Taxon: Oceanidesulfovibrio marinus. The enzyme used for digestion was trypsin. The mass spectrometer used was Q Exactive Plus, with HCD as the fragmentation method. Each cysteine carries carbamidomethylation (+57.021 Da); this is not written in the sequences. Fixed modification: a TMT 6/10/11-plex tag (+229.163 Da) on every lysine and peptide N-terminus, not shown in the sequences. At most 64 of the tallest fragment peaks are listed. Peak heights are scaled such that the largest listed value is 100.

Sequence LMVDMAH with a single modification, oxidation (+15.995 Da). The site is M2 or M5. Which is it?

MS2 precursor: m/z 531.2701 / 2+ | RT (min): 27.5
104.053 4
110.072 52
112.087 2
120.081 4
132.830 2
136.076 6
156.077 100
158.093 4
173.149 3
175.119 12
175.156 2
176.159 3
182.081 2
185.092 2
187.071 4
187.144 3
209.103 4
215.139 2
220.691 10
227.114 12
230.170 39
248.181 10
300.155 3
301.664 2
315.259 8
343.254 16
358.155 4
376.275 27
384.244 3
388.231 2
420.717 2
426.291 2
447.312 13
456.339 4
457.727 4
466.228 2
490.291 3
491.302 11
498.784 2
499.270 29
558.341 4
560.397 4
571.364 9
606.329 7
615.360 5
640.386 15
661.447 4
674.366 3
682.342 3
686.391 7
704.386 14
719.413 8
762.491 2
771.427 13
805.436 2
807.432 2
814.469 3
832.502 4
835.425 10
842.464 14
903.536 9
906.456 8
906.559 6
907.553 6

The evidence from y3 at 358.155, b2 at 490.291 and b4 at 704.386 fits M2 and not M5. The modification is located at M2, i.e. LM[+15.9949]VDMAH.

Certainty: 98%
Interpreted peaks: 156.08 (y1) | 227.11 (y2) | 358.16 (y3) | 343.25 (b1) | 490.29 (b2) | 704.39 (b4) | 835.43 (b5) | 906.46 (b6) | 209.10 (y2-H2O) | 426.29 (b2-CH4SO) | 640.39 (b4-CH4SO) | 771.43 (b5-CH4SO) | 842.46 (b6-CH4SO) | 315.26 (a1) | 807.43 (a5) | 499.27 (precursor-CH4SO++) | 104.05 (imm M) | 110.07 (imm H) | 230.17 (cleaved tag)